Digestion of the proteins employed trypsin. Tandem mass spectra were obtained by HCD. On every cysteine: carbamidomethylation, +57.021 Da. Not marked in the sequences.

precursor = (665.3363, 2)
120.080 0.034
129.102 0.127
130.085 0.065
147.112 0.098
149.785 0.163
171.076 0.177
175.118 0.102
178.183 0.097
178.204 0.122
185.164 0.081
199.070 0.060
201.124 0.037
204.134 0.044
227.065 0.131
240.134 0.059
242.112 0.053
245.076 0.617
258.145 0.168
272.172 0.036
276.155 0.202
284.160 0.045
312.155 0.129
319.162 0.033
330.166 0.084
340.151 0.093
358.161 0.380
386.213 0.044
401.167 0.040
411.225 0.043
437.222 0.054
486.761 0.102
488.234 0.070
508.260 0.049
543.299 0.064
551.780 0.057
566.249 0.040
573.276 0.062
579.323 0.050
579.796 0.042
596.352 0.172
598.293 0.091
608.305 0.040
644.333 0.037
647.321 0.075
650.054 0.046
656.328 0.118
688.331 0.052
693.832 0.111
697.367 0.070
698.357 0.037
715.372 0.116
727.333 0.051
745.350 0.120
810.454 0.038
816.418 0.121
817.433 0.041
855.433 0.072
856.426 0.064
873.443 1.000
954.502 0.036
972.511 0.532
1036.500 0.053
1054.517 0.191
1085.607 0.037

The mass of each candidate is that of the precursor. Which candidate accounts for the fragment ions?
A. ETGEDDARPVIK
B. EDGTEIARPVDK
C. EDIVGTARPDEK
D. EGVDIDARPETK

C, sequence EDIVGTARPDEK. b and y ion matches: 1 for A, 4 for B, 15 for C and 4 for D.

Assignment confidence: very high, 99%
Peaks accounted for: [(147.112, "y1"), (276.155, "y2"), (488.234, "y4"), (644.333, "y5"), (715.372, "y6"), (816.418, "y7"), (873.443, "y8"), (437.222, "y8 2+"), (972.511, "y9"), (486.761, "y9 2+"), (1085.607, "y10"), (543.299, "y10 2+"), (245.076, "b2"), (358.161, "b3"), (1054.517, "b10"), (129.102, "y1-H2O"), (130.085, "y1-NH3"), (258.145, "y2-H2O"), (697.367, "y6-H2O"), (698.357, "y6-NH3"), (855.433, "y8-H2O"), (856.426, "y8-NH3"), (954.502, "y9-H2O"), (227.065, "b2-H2O"), (340.151, "b3-H2O"), (1036.500, "b10-H2O"), (330.166, "a3"), (656.328, "prec-H2O 2+"), (386.213, "internal GTAR")]